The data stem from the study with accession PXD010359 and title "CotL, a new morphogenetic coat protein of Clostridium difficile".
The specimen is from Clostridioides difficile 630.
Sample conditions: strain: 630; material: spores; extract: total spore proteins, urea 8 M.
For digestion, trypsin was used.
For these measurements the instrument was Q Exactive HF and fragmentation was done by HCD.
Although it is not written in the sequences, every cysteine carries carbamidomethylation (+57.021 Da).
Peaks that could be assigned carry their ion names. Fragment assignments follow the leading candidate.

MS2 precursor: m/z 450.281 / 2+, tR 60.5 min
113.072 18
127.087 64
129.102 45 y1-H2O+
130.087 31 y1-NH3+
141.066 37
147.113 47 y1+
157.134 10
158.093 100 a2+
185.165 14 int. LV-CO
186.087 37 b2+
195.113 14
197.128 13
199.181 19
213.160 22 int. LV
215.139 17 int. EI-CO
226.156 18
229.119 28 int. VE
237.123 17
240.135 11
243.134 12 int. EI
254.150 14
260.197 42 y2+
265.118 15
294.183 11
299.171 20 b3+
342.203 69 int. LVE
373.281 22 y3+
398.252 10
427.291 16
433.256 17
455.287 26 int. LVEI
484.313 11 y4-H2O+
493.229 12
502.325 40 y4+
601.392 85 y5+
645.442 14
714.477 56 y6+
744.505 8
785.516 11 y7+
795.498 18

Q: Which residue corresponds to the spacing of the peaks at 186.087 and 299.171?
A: Observed difference: 113.084. Matching residue: leucine or isoleucine (L/I). Residue mass: 113.084.

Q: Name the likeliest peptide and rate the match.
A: NALVEIIK
Probability: 0.99

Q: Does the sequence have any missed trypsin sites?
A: Count: 0.

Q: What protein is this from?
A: 5-nitroimidazole antibiotic resistance protein (CD630_14590, Q18BX7), residues 110 to 117.

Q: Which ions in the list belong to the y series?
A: y1, y2, y3, y4, y5, y6 and y7.

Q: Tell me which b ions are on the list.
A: b2 and b3.